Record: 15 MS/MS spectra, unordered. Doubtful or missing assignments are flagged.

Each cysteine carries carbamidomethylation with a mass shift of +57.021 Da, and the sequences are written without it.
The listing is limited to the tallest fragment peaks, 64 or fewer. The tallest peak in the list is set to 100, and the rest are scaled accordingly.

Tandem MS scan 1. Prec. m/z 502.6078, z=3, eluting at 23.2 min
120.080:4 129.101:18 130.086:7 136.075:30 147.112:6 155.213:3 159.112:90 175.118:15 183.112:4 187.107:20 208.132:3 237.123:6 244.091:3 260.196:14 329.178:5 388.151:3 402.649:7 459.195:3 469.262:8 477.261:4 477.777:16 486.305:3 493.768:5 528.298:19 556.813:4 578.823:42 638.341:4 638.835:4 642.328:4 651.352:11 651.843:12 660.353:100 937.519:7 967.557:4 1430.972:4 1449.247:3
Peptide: SVYTTPNTRPTLR, high
Modified residues: none; Formula: C65H108N20O21; Order not fixed by the main ion series: S1-V2, P6-R9, P10-L12
Explained peaks: [(660.353, "y11^2"), (159.112, "a2"), (578.823, "y10^2"), (136.075, "Y immonium"), (187.107, "b2"), (528.298, "y9^2"), (477.777, "y8^2"), (175.118, "y1"), (651.843, "y11-NH3^2"), (651.352, "y11-H2O^2"), (469.262, "y8-NH3^2"), (937.519, "y8-NH3"), (486.305, "y4")]

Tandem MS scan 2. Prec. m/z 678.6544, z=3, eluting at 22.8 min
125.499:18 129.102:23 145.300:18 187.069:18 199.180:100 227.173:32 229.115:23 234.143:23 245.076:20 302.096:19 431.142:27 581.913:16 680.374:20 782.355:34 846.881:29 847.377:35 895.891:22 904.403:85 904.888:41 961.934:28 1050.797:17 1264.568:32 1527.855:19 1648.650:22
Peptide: ILDEGEIDSDEEKQQASK, high
Modified residues: none; Formula: C83H136N22O37; Order not fixed by the main ion series: G5-I7, D8-A16, S17-K18
Explained peaks: [(199.180, "a2"), (904.403, "y16^2"), (847.377, "y15^2 M+1"), (782.355, "y14^2"), (227.173, "b2"), (1264.568, "y11"), (846.881, "y15^2"), (431.142, "int. DEGE"), (129.102, "y1-H2O"), (234.143, "y2"), (229.115, "int. LD"), (895.891, "y16-NH3^2"), (245.076, "int. DE"), (302.096, "int. DEG"), (187.069, "int. EG")]

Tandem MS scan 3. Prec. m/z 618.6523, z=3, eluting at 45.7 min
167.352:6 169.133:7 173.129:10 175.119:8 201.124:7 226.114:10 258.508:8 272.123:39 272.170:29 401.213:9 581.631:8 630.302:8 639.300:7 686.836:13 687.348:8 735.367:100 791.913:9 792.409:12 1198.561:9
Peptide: none found

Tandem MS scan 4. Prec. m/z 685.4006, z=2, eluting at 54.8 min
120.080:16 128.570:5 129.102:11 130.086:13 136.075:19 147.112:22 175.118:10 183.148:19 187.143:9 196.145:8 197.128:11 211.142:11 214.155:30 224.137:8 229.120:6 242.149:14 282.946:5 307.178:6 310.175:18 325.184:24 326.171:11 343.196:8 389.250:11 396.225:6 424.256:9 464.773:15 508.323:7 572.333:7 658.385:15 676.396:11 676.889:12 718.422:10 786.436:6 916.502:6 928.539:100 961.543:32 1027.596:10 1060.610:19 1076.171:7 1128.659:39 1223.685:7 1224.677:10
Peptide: QITVPLTLDLTR, moderate
Explained peaks: [(928.539, "y8"), (1128.659, "y10"), (214.155, "a2"), (325.184, "b3-H2O"), (183.148, "int. PL-CO"), (464.773, "y8^2"), (242.149, "b2"), (676.889, "p-NH3^2"), (676.396, "p-H2O^2"), (197.128, "int. VP"), (326.171, "b3-NH3"), (389.250, "y3"), (211.142, "int. PL"), (1027.596, "y9"), (175.118, "y1"), (424.256, "b4-H2O"), (343.196, "b3"), (224.137, "b2-H2O"), (229.120, "int. LD")]

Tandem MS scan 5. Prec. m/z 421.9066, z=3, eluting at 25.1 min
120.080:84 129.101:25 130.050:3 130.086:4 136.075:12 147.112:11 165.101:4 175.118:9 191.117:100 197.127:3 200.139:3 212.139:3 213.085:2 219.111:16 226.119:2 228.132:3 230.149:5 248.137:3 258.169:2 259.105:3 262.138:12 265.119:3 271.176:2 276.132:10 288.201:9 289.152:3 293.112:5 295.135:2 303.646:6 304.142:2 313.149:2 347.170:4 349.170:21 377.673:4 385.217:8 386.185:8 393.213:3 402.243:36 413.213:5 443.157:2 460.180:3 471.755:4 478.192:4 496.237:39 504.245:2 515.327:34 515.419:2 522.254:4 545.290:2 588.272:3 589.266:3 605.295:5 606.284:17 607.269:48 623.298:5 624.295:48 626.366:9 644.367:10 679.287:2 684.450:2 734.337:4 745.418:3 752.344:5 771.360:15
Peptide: KTFDEKQVLR, very low
Explained peaks: [(120.080, "F immonium"), (515.327, "y4"), (175.118, "y1"), (288.201, "y2"), (230.149, "b2"), (212.139, "b2-H2O"), (258.169, "y4^2"), (271.176, "y2-NH3")]

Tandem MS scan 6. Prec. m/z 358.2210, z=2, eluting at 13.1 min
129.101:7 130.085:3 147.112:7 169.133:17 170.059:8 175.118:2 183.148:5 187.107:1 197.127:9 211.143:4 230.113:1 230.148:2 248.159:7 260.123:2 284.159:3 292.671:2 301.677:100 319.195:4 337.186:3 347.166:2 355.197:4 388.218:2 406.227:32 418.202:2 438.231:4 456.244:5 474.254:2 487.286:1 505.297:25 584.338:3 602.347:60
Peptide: IPVSATK, very high
Modified residues: none; Formula: C32H58N8O10; Order not fixed by the main ion series: none
Explained peaks: [(301.677, "y6^2"), (602.347, "y6"), (406.227, "y4"), (505.297, "y5"), (169.133, "int. PV-CO"), (197.127, "int. PV"), (248.159, "y2"), (147.112, "y1"), (129.101, "y1-H2O"), (183.148, "a2"), (456.244, "int. PVSAT"), (211.143, "b2"), (355.197, "int. PVSA"), (319.195, "y3"), (130.085, "y1-NH3"), (284.159, "int. PVS"), (584.338, "y6-H2O"), (388.218, "y4-H2O"), (230.148, "y2-H2O"), (292.671, "y6-H2O^2"), (260.123, "int. SAT"), (487.286, "y5-H2O"), (187.107, "int. VS")]

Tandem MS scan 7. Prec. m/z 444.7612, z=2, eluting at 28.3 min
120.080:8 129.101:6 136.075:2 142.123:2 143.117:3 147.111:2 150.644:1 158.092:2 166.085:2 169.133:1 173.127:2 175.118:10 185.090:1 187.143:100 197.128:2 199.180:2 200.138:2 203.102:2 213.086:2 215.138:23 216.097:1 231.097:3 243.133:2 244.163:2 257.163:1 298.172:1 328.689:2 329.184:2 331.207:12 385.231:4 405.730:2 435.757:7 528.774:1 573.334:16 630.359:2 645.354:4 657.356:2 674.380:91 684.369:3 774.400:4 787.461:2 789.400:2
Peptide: TLTELGVR, high
Modified residues: none; Formula: C38H69N11O13; Order not fixed by the main ion series: E4-L5, G6-V7
Explained peaks: [(187.143, "a2"), (674.380, "y6"), (215.138, "b2"), (573.334, "y5"), (331.207, "y3"), (175.118, "y1"), (435.757, "p-H2O^2"), (385.231, "y7-H2O^2"), (231.097, "int. TE"), (787.461, "y7"), (203.102, "int. TE-CO"), (243.133, "int. EL"), (328.689, "y6-H2O^2"), (158.092, "y1-NH3"), (657.356, "y6-NH3"), (329.184, "y6-NH3^2"), (213.086, "int. TE-H2O"), (197.128, "b2-H2O"), (298.172, "b3-H2O"), (257.163, "y2-NH3")]

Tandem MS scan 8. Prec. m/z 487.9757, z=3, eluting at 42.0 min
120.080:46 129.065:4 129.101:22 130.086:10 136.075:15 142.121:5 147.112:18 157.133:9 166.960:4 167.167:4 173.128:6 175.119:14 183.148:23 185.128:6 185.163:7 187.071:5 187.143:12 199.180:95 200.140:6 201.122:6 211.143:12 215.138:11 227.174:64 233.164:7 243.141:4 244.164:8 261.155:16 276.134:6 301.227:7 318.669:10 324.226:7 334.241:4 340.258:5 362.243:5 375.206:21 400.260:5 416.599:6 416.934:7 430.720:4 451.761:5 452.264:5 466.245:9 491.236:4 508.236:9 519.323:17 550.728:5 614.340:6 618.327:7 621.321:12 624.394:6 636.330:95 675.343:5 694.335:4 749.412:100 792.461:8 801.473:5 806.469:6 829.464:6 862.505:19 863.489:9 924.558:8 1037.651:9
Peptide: LTPILGGSLRPIPK, moderate
Explained peaks: [(129.101, "y1-H2O"), (147.112, "y1"), (519.323, "y10^2"), (187.143, "a2"), (215.138, "b2"), (130.086, "y1-NH3"), (1037.651, "y10"), (924.558, "y9"), (244.164, "y2"), (416.934, "y12^3 M+1"), (624.394, "y12^2"), (416.599, "y12^3"), (362.243, "y6^2")]

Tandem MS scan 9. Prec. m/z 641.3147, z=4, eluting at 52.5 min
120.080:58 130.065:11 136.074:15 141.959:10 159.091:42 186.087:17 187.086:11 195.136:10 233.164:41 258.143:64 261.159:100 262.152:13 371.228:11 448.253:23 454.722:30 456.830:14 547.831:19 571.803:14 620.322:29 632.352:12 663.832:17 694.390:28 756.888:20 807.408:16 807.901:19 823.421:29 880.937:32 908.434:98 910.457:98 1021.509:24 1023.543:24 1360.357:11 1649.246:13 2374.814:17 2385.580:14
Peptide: ANWTETVFTWSPHGSYLSTIHK, high
Modified residues: none; Formula: C119H168N30O34; Order not fixed by the main ion series: A1-N2, W3-V7, H13-K22
Explained peaks: [(120.080, "F immonium"), (159.091, "W immonium"), (880.937, "y15^2"), (620.322, "y11^2"), (756.888, "y13^2"), (186.087, "b2"), (663.832, "y12^2"), (807.408, "y14^2"), (136.074, "Y immonium"), (571.803, "y10^2")]

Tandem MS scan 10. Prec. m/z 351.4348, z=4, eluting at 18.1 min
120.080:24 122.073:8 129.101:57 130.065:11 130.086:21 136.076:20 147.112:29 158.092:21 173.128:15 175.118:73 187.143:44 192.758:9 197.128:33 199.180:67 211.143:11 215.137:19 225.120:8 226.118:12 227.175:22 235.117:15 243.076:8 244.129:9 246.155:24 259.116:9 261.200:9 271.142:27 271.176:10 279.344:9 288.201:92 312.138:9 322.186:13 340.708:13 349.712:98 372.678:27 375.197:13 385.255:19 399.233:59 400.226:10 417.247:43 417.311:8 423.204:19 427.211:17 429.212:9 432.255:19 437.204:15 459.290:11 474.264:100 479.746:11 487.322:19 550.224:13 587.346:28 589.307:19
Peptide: unassigned

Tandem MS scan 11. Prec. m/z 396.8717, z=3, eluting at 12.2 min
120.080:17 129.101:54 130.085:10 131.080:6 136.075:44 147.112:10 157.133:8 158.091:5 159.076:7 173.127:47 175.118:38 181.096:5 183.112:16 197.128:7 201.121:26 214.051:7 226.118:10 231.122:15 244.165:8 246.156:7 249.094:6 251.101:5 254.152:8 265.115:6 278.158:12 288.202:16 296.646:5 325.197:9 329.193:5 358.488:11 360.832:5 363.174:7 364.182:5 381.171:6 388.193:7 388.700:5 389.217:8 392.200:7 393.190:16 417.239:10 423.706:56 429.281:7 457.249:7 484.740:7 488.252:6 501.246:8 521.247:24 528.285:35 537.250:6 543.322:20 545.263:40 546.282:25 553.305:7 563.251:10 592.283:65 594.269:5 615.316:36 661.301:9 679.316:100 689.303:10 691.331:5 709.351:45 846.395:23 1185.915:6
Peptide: VDKHYEELR, very high
Modified residues: none; Formula: C52H81N15O17; Order not fixed by the main ion series: D2-K3
Explained peaks: [(423.706, "y6^2"), (709.351, "y5"), (136.075, "Y immonium"), (545.263, "y8^2"), (175.118, "y1"), (528.285, "y4-H2O"), (546.282, "y4"), (846.395, "y6"), (288.202, "y2"), (417.239, "y3"), (158.091, "y1-NH3"), (691.331, "y5-H2O")]

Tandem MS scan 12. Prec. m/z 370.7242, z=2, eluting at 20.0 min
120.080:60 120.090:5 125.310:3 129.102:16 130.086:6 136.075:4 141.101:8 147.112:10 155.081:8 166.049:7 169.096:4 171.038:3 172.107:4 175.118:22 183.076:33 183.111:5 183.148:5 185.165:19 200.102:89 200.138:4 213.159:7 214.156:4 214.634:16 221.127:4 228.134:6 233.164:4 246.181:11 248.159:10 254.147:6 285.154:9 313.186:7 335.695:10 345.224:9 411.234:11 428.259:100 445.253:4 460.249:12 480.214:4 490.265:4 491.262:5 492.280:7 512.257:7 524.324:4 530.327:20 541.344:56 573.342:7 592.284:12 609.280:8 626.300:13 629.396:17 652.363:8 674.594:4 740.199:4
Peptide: no peptide assigned

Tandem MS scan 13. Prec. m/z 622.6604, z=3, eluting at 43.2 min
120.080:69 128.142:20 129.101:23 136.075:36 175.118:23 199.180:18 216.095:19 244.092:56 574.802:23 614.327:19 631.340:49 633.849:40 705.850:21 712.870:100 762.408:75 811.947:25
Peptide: ENVVYLYQFPRPANR, high
Modified residues: none; Formula: C86H128N24O23; Order not fixed by the main ion series: E1-N2, Y7-N14
Explained peaks: [(712.870, "y11^2"), (762.408, "y12^2"), (120.080, "F immonium"), (244.092, "b2"), (631.340, "y10^2"), (136.075, "Y immonium"), (811.947, "y13^2"), (175.118, "y1"), (574.802, "y9^2"), (216.095, "a2")]

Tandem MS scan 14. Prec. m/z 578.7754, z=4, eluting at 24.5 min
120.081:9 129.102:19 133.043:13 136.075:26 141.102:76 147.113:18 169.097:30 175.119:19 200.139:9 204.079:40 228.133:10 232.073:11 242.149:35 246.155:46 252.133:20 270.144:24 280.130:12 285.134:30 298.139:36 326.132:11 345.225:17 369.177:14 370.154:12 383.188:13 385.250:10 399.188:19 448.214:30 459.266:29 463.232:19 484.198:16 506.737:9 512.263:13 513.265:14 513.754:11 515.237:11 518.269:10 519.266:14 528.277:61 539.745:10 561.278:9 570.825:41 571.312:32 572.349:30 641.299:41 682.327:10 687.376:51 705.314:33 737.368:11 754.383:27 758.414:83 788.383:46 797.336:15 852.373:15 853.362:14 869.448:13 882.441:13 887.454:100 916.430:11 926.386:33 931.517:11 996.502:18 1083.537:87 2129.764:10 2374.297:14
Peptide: none found

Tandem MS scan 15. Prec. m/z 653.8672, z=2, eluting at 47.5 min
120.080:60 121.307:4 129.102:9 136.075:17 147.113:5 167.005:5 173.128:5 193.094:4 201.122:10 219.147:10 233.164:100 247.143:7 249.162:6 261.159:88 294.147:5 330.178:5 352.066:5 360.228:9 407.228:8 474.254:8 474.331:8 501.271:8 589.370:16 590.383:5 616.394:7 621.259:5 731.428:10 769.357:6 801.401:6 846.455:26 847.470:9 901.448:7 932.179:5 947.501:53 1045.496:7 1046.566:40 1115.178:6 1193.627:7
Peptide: unknown

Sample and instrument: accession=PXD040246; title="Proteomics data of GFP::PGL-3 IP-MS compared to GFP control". The sample is from Caenorhabditis elegans. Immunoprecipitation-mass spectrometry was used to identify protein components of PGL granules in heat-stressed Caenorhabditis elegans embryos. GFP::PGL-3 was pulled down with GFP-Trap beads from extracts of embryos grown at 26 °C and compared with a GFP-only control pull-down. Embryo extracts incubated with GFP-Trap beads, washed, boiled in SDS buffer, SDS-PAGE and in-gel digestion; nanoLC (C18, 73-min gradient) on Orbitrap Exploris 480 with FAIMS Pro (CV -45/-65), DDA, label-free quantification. Recorded for this sample: material: embryos; treatment: heat stress (26 °C); extract: GFP-Trap immunoprecipitation. The protease here was trypsin. Measured on Orbitrap Exploris 480 (HCD).